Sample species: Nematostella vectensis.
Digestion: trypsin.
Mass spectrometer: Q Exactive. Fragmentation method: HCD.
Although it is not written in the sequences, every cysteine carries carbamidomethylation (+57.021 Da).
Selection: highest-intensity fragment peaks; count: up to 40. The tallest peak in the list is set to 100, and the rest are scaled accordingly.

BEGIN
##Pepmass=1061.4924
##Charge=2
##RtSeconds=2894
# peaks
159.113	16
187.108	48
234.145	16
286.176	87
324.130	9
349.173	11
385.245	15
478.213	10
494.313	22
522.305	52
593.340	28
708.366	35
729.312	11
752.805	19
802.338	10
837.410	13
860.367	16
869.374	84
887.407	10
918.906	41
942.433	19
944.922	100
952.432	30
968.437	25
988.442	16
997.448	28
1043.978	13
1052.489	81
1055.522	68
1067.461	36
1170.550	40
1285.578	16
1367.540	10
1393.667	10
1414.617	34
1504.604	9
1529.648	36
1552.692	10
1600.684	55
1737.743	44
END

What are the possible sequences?
SVVVHADEDDLGRGGHEDSK - 0.99

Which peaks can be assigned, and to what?
159.11 [a(2)]; 187.11 [b(2)]; 234.15 [y(2)]; 286.18 [b(3)]; 324.13 [internal HAD]; 349.17 [y(3)]; 385.25 [b(4)]; 478.21 [y(4)]; 522.31 [b(5)]; 593.34 [b(6)]; 708.37 [b(7)]; 729.31 [y(7)]; 837.41 [b(8)]; 860.37 [y(16)-H2O^2+]; 869.37 [y(16)^2+]; 887.41 [b(17)^2+]; 918.91 [y(17)^2+]; 942.43 [y(9)]; 944.92 [b(18)^2+]; 952.43 [b(9)]; 968.44 [y(18)^2+]; 988.44 [b(19)^2+]; 1052.49 [p-H2O^2+]; 1055.52 [y(10)]; 1067.46 [b(10)]; 1170.55 [y(11)]; 1285.58 [y(12)]; 1393.67 [b(13)]; 1414.62 [y(13)]; 1529.65 [y(14)]; 1600.68 [y(15)]; 1737.74 [y(16)]

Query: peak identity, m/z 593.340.
The annotation at m/z 593.340 is b(6), which stands for the first 6 residues (SVVVHA), charge 1+.

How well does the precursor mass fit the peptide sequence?
The calculated m/z comes out at 1061.4934, for an error of -1.0 ppm.